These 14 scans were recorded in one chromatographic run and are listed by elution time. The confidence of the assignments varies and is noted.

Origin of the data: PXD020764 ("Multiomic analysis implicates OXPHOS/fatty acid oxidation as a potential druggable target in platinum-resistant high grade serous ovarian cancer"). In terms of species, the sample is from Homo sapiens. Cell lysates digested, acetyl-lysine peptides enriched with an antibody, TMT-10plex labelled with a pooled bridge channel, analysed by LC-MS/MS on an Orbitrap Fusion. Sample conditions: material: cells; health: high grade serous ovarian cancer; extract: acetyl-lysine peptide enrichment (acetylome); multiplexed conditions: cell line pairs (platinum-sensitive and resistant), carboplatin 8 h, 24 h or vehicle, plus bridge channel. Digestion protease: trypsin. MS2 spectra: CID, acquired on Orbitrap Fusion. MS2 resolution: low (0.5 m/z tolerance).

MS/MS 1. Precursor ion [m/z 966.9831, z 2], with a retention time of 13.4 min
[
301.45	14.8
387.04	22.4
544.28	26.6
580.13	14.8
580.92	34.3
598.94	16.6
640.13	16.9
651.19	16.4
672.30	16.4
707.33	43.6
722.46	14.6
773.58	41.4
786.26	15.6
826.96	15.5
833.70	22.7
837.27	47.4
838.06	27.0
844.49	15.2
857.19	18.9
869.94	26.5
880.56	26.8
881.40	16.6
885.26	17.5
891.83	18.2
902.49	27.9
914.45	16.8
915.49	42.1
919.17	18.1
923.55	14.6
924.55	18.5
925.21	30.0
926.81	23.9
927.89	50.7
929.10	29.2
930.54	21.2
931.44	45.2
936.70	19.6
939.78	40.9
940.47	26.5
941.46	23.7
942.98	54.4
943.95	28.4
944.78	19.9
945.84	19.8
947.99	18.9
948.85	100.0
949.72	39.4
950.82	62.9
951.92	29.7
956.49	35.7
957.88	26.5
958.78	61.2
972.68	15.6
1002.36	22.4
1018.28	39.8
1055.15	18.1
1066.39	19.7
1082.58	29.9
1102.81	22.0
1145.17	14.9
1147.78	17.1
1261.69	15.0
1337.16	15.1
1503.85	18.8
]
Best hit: [+229.1629]-AENQNESSQGK[+42.0106]SIGGR
Assignment confidence: confident
Cleavages seen: 7 of 15
Fragment annotation: 958.78: parent-17^2, 931.44: y9, 915.49: b6, 1018.28: y10, 544.28: b3, 957.88: parent-18^2, 1002.36: b7, 1503.85: y14, 1147.78: y11, 914.45: y9-17, 672.30: b4, 786.26: b5, 844.49: y8, 1261.69: y12

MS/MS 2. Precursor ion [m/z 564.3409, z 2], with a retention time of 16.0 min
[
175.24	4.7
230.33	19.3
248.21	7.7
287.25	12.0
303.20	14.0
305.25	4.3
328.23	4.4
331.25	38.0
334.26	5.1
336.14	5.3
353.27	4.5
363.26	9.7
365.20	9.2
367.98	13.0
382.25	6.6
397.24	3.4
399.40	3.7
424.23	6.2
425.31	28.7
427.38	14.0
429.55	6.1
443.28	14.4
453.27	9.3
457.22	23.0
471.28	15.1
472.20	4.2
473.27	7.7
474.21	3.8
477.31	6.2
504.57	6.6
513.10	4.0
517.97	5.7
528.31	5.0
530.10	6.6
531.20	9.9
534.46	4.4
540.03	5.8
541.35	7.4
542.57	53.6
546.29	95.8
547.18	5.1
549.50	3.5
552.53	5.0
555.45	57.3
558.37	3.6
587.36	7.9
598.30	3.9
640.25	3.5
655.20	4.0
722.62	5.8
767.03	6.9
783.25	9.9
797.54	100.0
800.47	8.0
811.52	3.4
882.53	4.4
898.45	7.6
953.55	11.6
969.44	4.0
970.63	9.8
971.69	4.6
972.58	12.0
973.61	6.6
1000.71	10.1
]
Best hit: [+229.1629]-TPLGGQK[+42.0106]R
Assignment confidence: confident
Cleavages seen: 5 of 7
Fragment annotation: 797.54: y7, 555.45: parent-18^2, 331.25: b1, 303.20: a1, 953.55: b7, 587.36: y5, 473.27: y3, 541.35: b3, 175.24: y1, 328.23: y2-17, 598.30: b4, 399.40: y7^2

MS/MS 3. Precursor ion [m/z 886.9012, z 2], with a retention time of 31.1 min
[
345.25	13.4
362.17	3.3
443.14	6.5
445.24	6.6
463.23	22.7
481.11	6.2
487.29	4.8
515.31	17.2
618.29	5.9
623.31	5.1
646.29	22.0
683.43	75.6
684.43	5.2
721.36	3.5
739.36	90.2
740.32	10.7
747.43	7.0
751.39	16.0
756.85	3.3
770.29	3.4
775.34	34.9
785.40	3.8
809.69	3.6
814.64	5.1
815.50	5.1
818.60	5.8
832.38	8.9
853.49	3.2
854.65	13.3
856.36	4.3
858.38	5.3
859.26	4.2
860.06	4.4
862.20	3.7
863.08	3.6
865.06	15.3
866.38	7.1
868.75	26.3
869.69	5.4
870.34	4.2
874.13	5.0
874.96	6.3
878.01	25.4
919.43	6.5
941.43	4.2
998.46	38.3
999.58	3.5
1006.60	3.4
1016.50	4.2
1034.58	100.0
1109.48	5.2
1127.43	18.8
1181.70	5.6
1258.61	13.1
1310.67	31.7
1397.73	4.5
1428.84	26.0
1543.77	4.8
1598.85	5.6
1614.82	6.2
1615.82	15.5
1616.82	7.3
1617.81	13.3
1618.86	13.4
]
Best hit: [+229.1629]-DK[+42.0106]MEGSDFESSGGR
Assignment confidence: confident
Cleavages seen: 11 of 13
Fragment annotation: 1034.58: b7, 739.36: y7, 998.46: y10, 775.34: b4, 1310.67: b9, 1428.84: y13, 878.01: parent-18^2, 463.23: y5, 646.29: b3, 1127.43: y11, 515.31: b2, 345.25: b1, 854.65: y8, 1258.61: y12, 740.32: y7 13C, 832.38: b5, 747.43: a4, 445.24: y5-18, 919.43: b6, 618.29: a3, 1598.85: b13, 1181.70: b8, 1109.48: y11-18, 815.50: b5-17, 487.29: a2, 1397.73: b10, 941.43: y9, 1016.50: b7-18, 721.36: y7-18, 999.58: y10 13C

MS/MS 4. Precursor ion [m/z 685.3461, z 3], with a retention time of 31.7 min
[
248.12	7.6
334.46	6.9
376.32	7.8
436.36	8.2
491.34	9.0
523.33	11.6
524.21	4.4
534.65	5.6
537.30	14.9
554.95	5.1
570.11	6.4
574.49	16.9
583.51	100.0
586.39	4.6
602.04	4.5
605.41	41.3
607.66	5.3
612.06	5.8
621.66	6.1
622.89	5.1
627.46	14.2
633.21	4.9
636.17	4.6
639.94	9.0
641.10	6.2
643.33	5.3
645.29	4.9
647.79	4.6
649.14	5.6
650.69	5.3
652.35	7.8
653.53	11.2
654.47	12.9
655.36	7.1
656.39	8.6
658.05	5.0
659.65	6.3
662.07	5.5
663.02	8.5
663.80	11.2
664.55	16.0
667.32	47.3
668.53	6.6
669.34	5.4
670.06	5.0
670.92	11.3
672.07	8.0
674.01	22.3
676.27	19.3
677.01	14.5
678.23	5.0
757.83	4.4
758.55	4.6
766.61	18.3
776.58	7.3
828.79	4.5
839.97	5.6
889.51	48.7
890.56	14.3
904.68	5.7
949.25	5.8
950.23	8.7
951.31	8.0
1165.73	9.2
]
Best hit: [+229.1629]-NANC[+57.0215]SLPSC[+57.0215]QK[+42.0106]M[+15.9949]K[+229.1629]
Assignment confidence: confident
Cleavages seen: 5 of 12
Fragment annotation: 583.51: y7^2, 889.51: b6, 766.61: b11^2, 574.49: y7-18^2, 537.30: b8^2, 890.56: b6 13C, 523.33: y2, 1165.73: y7, 639.94: y8^2, 491.34: y5^2, 436.36: b6-18^2, 376.32: y1, 776.58: b5, 839.97: b12^2, 524.21: y2 13C

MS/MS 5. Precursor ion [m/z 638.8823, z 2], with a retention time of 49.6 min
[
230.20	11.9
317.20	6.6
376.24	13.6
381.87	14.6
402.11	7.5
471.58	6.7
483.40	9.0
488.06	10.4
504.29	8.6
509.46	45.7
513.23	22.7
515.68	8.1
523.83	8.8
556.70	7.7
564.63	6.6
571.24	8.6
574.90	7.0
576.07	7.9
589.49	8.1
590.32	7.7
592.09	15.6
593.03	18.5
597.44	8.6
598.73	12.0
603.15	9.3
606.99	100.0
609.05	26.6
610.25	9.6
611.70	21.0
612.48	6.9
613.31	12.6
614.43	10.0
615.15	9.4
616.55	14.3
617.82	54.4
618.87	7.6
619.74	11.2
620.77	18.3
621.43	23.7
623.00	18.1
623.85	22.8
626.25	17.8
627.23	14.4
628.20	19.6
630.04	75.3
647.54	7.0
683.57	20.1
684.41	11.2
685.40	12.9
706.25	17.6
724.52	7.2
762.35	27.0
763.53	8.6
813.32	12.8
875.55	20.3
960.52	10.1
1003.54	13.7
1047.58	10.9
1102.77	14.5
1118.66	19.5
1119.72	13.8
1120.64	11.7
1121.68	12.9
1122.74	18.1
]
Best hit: [+229.1629]-SFQK[+42.0106]IQVR
Assignment confidence: confident
Cleavages seen: 7 of 7
Fragment annotation: 630.04: parent-18^2, 762.35: b4, 875.55: b5, 1102.77: b7, 1003.54: b6, 685.40: y5, 813.32: y6, 960.52: y7, 763.53: b4 13C, 402.11: y3, 317.20: b1

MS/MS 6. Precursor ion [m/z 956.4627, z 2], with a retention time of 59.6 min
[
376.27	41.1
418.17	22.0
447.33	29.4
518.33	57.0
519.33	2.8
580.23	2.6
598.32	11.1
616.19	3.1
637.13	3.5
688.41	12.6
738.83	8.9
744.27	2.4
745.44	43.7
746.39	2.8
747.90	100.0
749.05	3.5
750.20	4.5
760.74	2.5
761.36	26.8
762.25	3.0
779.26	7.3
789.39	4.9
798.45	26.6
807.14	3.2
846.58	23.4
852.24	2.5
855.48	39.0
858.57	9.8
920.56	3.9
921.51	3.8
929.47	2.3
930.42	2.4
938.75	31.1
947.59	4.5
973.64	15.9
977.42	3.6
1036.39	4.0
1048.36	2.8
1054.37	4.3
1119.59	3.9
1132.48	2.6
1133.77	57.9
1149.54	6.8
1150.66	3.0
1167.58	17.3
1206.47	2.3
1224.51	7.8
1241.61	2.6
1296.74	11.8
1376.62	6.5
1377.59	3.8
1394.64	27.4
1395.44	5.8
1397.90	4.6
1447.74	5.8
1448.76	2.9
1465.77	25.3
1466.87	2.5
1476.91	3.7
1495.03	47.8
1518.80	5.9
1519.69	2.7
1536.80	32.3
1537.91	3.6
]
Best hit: [+42.0106]-C[+57.0215]NTPTYC[+57.0215]DLGK[+42.0106]AAK[+229.1629]
Assignment confidence: confident
Cleavages seen: 13 of 13
Fragment annotation: 747.90: y11^2, 1133.77: y8, 518.33: y3, 1495.03: y11, 745.44: y5, 376.27: y1, 855.48: y13^2, 1536.80: b13, 447.33: y2, 1394.64: b11, 761.36: b6-18, 798.45: y12^2, 1465.77: b12, 846.58: y13-18^2, 418.17: b3, 1167.58: b9, 973.64: y7, 688.41: y4, 1296.74: y9, 598.32: b5-18, 858.57: y6, 1224.51: b10, 779.26: b6, 1149.54: b9-18, 1376.62: b11-18, 1518.80: b13-18, 1447.74: b12-18, 1395.44: b11 13C, 1397.90: y10, 947.59: parent-18^2, 1054.37: b8, 1036.39: b8-18, 1476.91: y11-18, 1537.91: b13 13C, 616.19: b5, 1150.66: b9-18 13C, 746.39: y5 13C, 519.33: y3 13C, 1466.87: b12 13C, 1206.47: b10-18

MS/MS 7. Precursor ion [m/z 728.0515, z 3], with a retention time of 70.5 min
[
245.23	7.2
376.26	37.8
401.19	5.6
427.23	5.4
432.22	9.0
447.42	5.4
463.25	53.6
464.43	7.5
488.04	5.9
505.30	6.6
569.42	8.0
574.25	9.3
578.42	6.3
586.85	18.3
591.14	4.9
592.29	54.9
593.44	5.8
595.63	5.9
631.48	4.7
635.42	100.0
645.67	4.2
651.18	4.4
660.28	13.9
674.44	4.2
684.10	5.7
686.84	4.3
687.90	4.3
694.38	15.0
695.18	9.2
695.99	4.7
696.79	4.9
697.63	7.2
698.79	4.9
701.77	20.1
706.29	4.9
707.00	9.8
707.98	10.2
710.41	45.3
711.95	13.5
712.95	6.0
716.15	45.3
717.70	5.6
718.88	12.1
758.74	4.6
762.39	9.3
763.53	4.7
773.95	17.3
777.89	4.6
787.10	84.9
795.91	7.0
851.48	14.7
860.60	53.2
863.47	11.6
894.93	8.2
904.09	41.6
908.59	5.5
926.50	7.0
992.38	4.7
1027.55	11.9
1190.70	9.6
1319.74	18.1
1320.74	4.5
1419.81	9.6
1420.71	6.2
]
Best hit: [+229.1629]-YALYDATYETK[+42.0106]ESK[+229.1629]
Assignment confidence: confident
Cleavages seen: 8 of 13
Fragment annotation: 787.10: b11-18^2, 592.29: y3, 463.25: y2, 860.60: b12^2, 904.09: b13^2, 376.26: y1, 701.77: b10-18^2, 586.85: b8-18^2, 1319.74: b9, 660.28: b9^2, 1027.55: b7, 863.47: y5, 1190.70: b8, 762.39: y4, 432.22: y5^2, 894.93: b13-18^2, 569.42: y7-18^2, 464.43: y2 13C, 926.50: b6, 795.91: b11^2, 505.30: b7-18^2, 578.42: y7^2, 1420.71: b10, 593.44: y3 13C, 763.53: y4 13C, 1320.74: b9 13C

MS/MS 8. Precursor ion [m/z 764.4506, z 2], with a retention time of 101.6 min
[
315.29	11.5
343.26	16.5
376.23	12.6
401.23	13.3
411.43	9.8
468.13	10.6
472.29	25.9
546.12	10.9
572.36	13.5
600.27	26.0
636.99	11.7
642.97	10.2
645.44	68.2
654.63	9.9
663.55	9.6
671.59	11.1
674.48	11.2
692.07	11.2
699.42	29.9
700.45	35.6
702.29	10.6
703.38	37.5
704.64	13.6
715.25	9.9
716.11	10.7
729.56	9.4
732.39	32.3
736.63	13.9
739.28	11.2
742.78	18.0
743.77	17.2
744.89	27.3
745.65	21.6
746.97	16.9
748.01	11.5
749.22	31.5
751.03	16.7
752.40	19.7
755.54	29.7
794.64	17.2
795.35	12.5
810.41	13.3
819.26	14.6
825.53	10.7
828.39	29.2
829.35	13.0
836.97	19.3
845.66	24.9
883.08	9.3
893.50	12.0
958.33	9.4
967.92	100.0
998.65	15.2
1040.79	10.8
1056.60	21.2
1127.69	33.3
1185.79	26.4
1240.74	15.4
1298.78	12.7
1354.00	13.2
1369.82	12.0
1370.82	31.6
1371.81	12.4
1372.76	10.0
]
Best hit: [+229.1629]-LEQVEK[+42.0106]ELLR
Assignment confidence: confident
Cleavages seen: 8 of 9
Fragment annotation: 700.45: y5, 1127.69: b7, 699.42: b4, 755.54: parent-18^2, 828.39: b5, 1185.79: y9, 600.27: b3, 472.29: b2, 1056.60: y8, 343.26: b1, 1240.74: b8, 998.65: b6, 572.36: a3, 401.23: y3, 810.41: b5-18, 829.35: b5 13C, 315.29: a1

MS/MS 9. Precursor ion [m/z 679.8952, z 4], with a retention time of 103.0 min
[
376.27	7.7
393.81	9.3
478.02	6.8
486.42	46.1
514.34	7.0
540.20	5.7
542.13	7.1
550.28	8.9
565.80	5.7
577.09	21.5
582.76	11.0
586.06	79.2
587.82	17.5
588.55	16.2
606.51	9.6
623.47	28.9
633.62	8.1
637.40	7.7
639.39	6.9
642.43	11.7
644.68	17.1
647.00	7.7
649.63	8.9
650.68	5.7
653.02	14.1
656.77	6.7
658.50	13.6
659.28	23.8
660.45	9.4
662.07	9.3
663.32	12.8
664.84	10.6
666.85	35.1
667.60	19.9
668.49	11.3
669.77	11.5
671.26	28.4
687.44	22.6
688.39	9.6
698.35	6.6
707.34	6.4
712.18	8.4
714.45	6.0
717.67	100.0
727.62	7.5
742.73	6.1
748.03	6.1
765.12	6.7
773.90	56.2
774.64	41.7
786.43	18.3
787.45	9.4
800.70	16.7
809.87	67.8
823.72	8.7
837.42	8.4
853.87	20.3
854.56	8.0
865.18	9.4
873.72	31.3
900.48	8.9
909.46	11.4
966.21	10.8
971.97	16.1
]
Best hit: [+229.1629]-FGQIVNM[+15.9949]LDK[+42.0106]LIRNPNSLK[+229.1629]
Assignment confidence: fairly confident
Cleavages seen: 5 of 18
Fragment annotation: 717.67: b10^2, 586.06: y8^2, 773.90: b11^2, 971.97: y14^2, 642.43: y9^2, 376.27: y1, 727.62: y10^2

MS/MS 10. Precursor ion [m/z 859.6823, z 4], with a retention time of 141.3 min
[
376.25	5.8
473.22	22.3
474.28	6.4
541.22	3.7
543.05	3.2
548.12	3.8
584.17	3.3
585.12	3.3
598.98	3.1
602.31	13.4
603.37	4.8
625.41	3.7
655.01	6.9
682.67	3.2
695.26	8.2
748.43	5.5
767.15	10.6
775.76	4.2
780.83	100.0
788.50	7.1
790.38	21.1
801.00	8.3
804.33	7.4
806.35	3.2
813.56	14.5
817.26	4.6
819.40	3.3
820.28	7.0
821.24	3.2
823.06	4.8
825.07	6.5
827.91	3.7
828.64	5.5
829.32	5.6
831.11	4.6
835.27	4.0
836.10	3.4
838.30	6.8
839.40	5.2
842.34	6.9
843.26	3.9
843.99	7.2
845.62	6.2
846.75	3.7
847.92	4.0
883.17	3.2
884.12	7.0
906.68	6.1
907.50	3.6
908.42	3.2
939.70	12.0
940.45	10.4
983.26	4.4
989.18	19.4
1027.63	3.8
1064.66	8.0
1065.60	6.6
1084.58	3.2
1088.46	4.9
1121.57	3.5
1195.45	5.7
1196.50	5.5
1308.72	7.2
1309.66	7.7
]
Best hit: [+229.1629]-SMFNEELDLPIDDK[+42.0106]LDNQC[+57.0215]VSVEPK[+229.1629]
Assignment confidence: fairly confident
Cleavages seen: 7 of 24
Fragment annotation: 473.22: y2, 602.31: y3, 1064.66: y16^2, 1308.72: b9, 788.50: y5, 838.30: b5, 474.28: y2 13C, 376.25: y1, 1195.45: b8, 603.37: y3 13C

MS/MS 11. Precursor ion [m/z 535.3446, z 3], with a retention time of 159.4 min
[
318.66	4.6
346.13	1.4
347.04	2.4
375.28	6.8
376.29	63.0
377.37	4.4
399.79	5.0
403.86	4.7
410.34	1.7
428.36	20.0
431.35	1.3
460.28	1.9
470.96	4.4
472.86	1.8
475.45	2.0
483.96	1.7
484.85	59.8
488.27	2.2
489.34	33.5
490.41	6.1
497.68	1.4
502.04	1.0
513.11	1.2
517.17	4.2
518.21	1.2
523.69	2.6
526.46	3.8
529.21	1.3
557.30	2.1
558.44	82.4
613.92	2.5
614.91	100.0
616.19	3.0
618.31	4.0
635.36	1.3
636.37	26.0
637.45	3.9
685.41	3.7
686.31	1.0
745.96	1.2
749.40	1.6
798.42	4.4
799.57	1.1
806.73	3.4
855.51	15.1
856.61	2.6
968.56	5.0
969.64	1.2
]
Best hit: [+229.1629]-DGIAVIGIFLK[+229.1629]
Assignment confidence: tentative
Runners-up: [+229.1629]-DGLAVLGIFLK[+229.1629] - tentative
These differ only by I and L, which have the same mass.
Fragment annotation (first sequence): 614.91: b10^2, 558.44: b9^2, 376.29: y1, 484.85: b8^2, 489.34: y2, 636.37: y3, 428.36: b7^2, 855.51: b7, 375.28: y4^2, 490.41: y2 13C, 968.56: b8, 399.79: b6^2, 403.86: y5^2, 798.42: b6, 377.37: y1 13C, 637.45: y3 13C, 685.41: b5, 856.61: b7 13C, 969.64: b8 13C, 799.57: b6 13C, 686.31: b5 13C

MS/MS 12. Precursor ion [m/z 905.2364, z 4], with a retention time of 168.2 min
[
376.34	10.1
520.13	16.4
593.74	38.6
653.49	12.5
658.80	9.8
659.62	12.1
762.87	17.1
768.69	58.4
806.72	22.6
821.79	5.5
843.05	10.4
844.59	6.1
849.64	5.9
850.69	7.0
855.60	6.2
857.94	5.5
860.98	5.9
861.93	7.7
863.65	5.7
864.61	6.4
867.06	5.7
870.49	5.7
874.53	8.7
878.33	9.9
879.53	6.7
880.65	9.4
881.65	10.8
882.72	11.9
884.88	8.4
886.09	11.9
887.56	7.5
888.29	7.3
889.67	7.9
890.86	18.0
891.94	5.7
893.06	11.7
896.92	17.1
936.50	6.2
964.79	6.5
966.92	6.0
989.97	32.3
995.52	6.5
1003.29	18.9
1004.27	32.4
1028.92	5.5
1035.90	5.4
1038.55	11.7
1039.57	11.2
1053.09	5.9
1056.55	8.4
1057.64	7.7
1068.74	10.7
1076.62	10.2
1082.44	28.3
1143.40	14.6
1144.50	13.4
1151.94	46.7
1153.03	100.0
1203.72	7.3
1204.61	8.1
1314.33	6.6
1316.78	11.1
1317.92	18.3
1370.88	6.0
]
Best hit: [+229.1629]-QATFEYSFIPAEPMGGRPFGLVINLNYK[+229.1629]
Assignment confidence: fairly confident
Cleavages seen: 6 of 27
Fragment annotation: 1151.94: y19^2, 1003.29: y16^2, 653.49: y3, 1038.55: b7-18, 1316.78: b9, 376.34: y1, 880.65: y5, 1056.55: b7 or b17^2, 1203.72: b8, 863.65: y5-17

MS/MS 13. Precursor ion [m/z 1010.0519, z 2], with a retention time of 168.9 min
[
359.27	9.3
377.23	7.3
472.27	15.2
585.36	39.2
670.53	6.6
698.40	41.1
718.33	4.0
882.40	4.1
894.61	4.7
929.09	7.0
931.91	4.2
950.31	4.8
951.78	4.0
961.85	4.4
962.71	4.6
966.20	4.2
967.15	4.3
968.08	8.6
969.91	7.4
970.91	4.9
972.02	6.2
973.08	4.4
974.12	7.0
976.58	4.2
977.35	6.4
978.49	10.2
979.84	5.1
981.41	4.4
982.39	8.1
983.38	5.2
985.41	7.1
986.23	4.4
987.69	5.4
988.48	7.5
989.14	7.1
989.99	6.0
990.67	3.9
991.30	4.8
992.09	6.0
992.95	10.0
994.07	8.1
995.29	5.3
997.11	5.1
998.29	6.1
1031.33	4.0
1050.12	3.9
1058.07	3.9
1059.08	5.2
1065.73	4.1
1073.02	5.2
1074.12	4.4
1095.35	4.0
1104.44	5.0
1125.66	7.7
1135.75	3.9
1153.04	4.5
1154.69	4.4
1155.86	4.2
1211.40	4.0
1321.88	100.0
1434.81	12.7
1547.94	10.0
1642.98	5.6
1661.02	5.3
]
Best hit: [+229.1629]-EILIPVFK[+42.0106]NMADAMR
Assignment confidence: confident
Cleavages seen: 7 of 14
Fragment annotation: 1321.88: y11, 698.40: b4, 585.36: b3, 472.27: b2, 1434.81: y12, 978.49: y8, 1547.94: y13, 359.27: b1, 1125.66: y9, 377.23: y3, 670.53: a4, 1661.02: y14, 894.61: b6

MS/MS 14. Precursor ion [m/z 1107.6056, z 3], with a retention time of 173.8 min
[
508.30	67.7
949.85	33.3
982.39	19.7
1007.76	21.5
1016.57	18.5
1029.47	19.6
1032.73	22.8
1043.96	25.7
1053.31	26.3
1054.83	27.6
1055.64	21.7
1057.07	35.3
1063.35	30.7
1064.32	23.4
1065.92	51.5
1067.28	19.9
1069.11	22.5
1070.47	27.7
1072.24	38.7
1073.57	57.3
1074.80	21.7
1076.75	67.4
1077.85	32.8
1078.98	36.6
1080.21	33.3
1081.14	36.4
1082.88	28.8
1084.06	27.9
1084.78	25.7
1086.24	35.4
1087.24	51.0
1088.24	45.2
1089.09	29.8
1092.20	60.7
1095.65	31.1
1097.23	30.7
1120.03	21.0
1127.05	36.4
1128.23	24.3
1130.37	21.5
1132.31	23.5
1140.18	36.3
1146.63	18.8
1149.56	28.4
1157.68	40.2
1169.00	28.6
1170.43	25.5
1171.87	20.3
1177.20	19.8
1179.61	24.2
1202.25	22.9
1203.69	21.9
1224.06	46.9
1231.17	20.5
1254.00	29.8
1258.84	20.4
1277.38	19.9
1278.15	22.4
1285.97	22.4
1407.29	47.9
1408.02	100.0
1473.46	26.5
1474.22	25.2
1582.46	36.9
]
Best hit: [+229.1629]-YDPSIGIYGLDFYVVLGRPGFSIADK[+229.1629]
Assignment confidence: tentative
Fragment annotation: 508.30: b2, 1092.20: y18^2, 1407.29: y24^2, 949.85: y15^2, 1063.35: y8 or y17^2, 1054.83: y17-18^2, 1473.46: b25^2, 1258.84: y21^2